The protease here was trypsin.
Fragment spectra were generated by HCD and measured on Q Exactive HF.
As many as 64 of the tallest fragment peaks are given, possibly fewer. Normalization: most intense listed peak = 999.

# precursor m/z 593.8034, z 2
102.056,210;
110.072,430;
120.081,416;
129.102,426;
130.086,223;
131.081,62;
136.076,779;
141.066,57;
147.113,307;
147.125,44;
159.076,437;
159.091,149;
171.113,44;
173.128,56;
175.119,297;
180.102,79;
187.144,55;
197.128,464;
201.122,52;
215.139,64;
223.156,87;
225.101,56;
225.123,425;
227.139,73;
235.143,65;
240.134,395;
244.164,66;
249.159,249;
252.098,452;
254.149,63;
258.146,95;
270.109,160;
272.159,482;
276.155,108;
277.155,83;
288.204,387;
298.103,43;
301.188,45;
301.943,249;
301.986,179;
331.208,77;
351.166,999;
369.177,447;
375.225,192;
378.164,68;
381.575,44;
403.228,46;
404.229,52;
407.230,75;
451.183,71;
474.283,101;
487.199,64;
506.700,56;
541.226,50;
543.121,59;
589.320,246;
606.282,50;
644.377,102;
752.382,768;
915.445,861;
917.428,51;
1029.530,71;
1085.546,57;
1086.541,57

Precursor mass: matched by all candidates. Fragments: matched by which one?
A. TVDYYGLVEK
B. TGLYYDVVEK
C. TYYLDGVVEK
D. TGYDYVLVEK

Answer B: TGLYYDVVEK. Matched b and y ions stand at 5 for A, 9 for B, 5 for C and 5 for D.

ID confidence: 0.99
Peak assignments: Imm-E = 102.056, y1-H2O = 129.102, y1-NH3 = 130.086, a2 = 131.081, Imm-Y = 136.076, b2-H2O = 141.066, y1 = 147.113, b2 = 159.076, a3 = 244.164, b3-H2O = 254.149, y2-H2O = 258.146, b3 = 272.159, y2 = 276.155, y3 = 375.225, int(YDV) = 378.164, int(YYDV) = 541.226, y5 = 589.320, y6 = 752.382, y7 = 915.445, y9 = 1085.546, y9 13C = 1086.541